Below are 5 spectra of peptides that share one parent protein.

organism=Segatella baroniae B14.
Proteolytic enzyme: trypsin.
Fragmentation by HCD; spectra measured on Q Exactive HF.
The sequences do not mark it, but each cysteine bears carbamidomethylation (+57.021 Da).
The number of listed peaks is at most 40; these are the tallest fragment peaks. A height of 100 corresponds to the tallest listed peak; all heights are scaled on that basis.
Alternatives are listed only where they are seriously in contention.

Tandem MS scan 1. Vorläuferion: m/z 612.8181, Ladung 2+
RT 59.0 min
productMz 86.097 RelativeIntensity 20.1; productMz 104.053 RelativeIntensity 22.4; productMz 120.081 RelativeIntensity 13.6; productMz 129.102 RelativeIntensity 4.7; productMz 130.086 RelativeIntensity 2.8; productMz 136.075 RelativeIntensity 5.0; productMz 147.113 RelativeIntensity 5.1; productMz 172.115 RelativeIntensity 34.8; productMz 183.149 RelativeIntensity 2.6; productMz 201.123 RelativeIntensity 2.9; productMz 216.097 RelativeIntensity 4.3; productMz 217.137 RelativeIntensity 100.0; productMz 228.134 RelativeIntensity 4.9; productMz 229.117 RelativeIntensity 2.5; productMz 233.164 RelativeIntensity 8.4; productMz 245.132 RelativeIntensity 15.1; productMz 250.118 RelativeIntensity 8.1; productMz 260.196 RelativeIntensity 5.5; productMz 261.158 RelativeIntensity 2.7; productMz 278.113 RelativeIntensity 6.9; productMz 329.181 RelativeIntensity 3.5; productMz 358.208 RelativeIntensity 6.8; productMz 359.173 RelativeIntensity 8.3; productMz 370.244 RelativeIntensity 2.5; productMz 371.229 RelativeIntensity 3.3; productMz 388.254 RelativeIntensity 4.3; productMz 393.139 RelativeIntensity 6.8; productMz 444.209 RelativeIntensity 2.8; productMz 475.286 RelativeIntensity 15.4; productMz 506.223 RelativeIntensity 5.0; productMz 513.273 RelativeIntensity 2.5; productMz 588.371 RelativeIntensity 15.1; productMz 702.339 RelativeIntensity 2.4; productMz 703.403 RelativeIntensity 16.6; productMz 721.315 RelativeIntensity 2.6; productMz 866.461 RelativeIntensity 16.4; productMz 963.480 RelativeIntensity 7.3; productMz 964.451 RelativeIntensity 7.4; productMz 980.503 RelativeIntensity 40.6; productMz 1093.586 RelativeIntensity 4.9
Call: MINYDLSQIK
Confidence: 0.99
Next best: none
Interpreted peaks: {"imm. L/I": 86.097, "imm. M": 104.053, "y1-H2O": 129.102, "y1-NH3": 130.086, "imm. Y": 136.075, "y1": 147.113, "internal-LS": 201.123, "internal-SQ": 216.097, "a2": 217.137, "internal-IN": 228.134, "internal-DL": 229.117, "b2": 245.132, "internal-NY-CO": 250.118, "y2": 260.196, "internal-NY": 278.113, "internal-LSQ": 329.181, "b3": 359.173, "y3-H2O": 370.244, "y3-NH3": 371.229, "y3": 388.254, "internal-NYD": 393.139, "internal-DLSQ": 444.209, "y4": 475.286, "internal-INYD": 506.223, "y5": 588.371, "y6": 703.403, "y7": 866.461, "y8-NH3": 963.480, "y8": 980.503, "y9": 1093.586}

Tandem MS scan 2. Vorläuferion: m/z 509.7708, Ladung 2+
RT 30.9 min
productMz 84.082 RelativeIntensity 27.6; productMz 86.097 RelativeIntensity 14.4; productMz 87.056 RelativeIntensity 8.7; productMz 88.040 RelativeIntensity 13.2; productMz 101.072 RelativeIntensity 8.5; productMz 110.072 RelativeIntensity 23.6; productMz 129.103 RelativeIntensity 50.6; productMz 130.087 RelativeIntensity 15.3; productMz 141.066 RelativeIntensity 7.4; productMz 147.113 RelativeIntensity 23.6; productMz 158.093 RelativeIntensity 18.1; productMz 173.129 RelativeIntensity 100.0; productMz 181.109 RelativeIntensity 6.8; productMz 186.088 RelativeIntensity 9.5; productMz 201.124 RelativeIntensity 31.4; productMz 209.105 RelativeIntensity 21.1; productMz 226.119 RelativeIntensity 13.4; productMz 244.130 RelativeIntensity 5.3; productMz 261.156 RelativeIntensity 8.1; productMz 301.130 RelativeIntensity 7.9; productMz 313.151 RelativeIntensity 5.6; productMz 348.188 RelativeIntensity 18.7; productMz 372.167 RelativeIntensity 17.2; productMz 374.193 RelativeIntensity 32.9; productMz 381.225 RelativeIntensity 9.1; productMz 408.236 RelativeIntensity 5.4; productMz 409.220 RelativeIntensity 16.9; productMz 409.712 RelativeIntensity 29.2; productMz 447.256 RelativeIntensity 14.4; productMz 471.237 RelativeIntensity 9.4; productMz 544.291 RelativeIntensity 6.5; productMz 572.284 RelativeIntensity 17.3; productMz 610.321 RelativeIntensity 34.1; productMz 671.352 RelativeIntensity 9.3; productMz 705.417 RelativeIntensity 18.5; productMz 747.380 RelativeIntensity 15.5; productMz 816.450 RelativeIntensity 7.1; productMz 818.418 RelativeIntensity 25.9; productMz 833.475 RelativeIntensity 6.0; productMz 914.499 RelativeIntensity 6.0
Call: SIAHYVSNK
Confidence: 0.99
Next best: none
Interpreted peaks: {"imm. K-NH3": 84.082, "imm. L/I": 86.097, "imm. N": 87.056, "imm. H": 110.072, "y1-H2O": 129.103, "y1-NH3": 130.087, "y1": 147.113, "a2": 173.129, "internal-AH-CO": 181.109, "b2": 201.124, "internal-AH": 209.105, "y2-NH3": 244.130, "y2": 261.156, "internal-HY": 301.130, "y3": 348.188, "internal-AHY": 372.167, "y6(2+)": 374.193, "a4": 381.225, "b4": 409.220, "y7(2+)": 409.712, "y4": 447.256, "internal-AHYV": 471.237, "a5": 544.291, "b5": 572.284, "y5": 610.321, "b6": 671.352, "y6": 747.380, "y7": 818.418}

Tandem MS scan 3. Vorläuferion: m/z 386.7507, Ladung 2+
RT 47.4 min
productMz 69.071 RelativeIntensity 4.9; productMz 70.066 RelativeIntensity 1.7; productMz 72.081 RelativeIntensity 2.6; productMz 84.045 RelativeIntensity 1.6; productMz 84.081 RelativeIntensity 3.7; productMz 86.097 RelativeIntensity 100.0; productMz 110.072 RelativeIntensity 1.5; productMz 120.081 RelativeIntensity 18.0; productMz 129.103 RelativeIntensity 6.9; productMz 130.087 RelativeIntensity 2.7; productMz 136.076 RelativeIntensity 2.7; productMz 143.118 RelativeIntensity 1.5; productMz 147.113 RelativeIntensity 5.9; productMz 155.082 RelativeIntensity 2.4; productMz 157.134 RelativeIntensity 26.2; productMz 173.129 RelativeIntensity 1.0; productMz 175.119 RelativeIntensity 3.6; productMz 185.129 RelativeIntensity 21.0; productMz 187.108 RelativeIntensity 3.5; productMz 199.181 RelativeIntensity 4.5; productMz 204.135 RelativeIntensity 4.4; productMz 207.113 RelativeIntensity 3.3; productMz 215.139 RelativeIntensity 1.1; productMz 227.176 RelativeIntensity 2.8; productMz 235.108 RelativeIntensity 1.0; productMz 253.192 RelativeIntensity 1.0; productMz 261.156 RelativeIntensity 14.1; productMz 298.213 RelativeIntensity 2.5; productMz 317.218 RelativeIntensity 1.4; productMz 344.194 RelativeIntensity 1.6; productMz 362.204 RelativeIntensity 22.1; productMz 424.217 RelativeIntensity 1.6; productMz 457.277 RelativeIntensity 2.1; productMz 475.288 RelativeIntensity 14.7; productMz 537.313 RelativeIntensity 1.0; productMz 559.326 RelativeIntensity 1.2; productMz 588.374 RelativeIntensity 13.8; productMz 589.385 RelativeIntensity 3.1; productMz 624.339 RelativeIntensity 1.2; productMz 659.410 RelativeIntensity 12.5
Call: IAILTGGK
Confidence: 0.99
Next best: none
Interpreted peaks: {"imm. K-NH3": 84.081, "imm. L/I": 86.097, "y1-H2O": 129.103, "y1-NH3": 130.087, "y1": 147.113, "a2": 157.134, "b2": 185.129, "y2-NH3": 187.108, "internal-IL-CO": 199.181, "y2": 204.135, "internal-LT": 215.139, "internal-IL": 227.176, "y3": 261.156, "b3": 298.213, "y4-H2O": 344.194, "y4": 362.204, "y5-H2O": 457.277, "y5": 475.288, "y6": 588.374, "y7": 659.410}

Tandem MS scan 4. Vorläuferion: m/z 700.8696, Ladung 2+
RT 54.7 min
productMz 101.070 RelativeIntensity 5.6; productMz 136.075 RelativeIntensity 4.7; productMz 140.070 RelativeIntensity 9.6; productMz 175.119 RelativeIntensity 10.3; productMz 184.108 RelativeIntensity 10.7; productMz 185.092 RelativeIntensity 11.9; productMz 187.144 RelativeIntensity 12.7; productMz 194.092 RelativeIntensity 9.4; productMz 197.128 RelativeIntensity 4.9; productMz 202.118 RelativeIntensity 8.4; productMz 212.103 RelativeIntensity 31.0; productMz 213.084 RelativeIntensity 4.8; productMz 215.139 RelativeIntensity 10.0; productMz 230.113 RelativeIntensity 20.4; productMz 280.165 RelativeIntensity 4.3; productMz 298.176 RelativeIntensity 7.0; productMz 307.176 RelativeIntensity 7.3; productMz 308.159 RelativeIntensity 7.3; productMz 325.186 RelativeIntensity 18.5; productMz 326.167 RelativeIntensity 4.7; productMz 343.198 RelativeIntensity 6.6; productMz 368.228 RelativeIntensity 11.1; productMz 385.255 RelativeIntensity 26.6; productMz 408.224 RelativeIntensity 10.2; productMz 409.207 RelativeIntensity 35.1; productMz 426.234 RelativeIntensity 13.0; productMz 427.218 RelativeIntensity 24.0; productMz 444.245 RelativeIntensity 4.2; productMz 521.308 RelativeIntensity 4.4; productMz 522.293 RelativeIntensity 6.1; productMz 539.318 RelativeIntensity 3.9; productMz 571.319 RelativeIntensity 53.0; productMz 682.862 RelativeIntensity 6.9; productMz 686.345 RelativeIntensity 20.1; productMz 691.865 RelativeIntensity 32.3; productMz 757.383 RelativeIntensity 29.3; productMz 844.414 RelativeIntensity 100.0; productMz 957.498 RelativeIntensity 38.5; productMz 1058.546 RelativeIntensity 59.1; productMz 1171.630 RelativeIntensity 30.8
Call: QTITLSADGEPLR
Confidence: 0.99
Next best: none
Interpreted peaks: {"a1": 101.070, "y1": 175.119, "internal-TI-CO": 187.144, "internal-TI-H2O": 197.128, "a2": 202.118, "b2-H2O": 212.103, "b2-NH3": 213.084, "internal-TI": 215.139, "b2": 230.113, "b3-H2O": 325.186, "b3-NH3": 326.167, "b3": 343.198, "y3-NH3": 368.228, "y3": 385.255, "b4-H2O": 426.234, "b4-NH3": 427.218, "b4": 444.245, "b5-H2O": 539.318, "y5": 571.319, "y6": 686.345, "parent-H2O(2+)": 691.865, "y7": 757.383, "y8": 844.414, "y9": 957.498, "y10": 1058.546, "y11": 1171.630}

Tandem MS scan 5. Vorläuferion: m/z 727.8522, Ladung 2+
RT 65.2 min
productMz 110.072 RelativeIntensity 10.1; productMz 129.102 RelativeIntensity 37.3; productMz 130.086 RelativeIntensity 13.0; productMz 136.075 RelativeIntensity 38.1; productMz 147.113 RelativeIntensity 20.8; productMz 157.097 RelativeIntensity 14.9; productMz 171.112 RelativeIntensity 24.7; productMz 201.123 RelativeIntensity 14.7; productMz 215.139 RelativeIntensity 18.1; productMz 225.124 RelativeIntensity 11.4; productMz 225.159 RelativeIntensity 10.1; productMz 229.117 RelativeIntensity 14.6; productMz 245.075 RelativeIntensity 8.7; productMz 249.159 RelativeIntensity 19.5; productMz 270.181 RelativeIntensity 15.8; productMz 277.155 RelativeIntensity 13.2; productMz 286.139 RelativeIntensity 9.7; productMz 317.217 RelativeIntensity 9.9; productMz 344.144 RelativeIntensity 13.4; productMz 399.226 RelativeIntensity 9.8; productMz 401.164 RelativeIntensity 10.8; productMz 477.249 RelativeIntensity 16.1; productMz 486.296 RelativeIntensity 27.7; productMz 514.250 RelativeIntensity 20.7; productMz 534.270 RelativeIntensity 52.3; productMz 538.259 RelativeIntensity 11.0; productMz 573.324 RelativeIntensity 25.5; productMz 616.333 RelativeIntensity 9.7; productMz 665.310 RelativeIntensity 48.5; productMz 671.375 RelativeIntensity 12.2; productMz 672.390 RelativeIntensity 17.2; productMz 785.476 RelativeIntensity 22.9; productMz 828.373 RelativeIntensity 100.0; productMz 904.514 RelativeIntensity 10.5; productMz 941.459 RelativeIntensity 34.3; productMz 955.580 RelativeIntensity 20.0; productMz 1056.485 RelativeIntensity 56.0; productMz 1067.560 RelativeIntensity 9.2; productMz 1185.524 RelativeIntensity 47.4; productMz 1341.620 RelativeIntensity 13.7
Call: LGVEDIYMGCAVK
Confidence: 0.99
Next best: none
Interpreted peaks: {"y1-H2O": 129.102, "y1-NH3": 130.086, "imm. Y": 136.075, "y1": 147.113, "internal-GV": 157.097, "b2": 171.112, "internal-VE-CO": 201.123, "internal-VE": 229.117, "internal-ED": 245.075, "internal-IY-CO": 249.159, "b3": 270.181, "internal-IY": 277.155, "internal-GVE": 286.139, "y3": 317.217, "internal-VED": 344.144, "b4": 399.226, "internal-GVED": 401.164, "y4": 477.249, "b5": 514.250, "y5": 534.270, "y6": 665.310, "y7": 828.373, "y8": 941.459, "y9": 1056.485, "y10": 1185.524, "y12": 1341.620}

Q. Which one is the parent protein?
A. 3-deoxy-D-manno-octulosonate 8-phosphate phosphatase, YrbI family (PBR_1268, D8DTL7).

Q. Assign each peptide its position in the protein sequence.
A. MINYDLSQIK (1-10), QTITLSADGEPLR (23-35), IAILTGGK (55-62), LGVEDIYMGCAVK (73-85), SIAHYVSNK (134-142).

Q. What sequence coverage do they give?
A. 53 of its 172 residues (31%).